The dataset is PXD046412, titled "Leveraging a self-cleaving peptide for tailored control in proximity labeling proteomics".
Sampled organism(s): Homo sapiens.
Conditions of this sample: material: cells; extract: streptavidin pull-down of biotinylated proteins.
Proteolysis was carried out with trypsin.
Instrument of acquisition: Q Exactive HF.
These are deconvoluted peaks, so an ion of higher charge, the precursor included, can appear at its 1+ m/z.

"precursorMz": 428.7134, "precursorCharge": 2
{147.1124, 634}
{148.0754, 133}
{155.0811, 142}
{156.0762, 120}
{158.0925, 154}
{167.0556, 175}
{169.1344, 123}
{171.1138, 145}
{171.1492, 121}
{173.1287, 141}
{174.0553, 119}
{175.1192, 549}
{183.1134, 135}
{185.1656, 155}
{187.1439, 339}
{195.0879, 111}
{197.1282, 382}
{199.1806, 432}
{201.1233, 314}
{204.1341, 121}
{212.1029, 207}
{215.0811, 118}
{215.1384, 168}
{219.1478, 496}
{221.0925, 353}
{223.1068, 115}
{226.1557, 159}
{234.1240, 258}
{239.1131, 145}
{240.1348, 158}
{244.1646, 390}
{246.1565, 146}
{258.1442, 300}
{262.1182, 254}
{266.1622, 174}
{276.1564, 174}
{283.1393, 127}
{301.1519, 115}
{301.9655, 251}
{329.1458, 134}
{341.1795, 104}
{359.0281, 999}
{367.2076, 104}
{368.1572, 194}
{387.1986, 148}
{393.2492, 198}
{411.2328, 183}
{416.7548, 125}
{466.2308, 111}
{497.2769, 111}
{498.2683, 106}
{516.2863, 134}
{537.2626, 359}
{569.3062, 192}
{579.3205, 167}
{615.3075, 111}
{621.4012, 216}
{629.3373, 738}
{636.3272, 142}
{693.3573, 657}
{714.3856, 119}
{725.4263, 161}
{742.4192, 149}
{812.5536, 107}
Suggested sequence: YGVAW[Trp->Kynurenin]EK
Estimated probability: 90%
Mods: oxidation to kynurenine on W5
Theoretical neutral mass: 855.4127 Da
Explained intensity: 19%
Bond coverage: 6 of 6
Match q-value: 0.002
Species: Homo sapiens
Residues whose order the peaks leave open: none
Fragment assignments:
  147.11 y1
  221.09 b2
  258.14 y2-H2O
  276.16 y2
  466.23 y3
  537.26 y4
  636.33 y5
  693.36 y6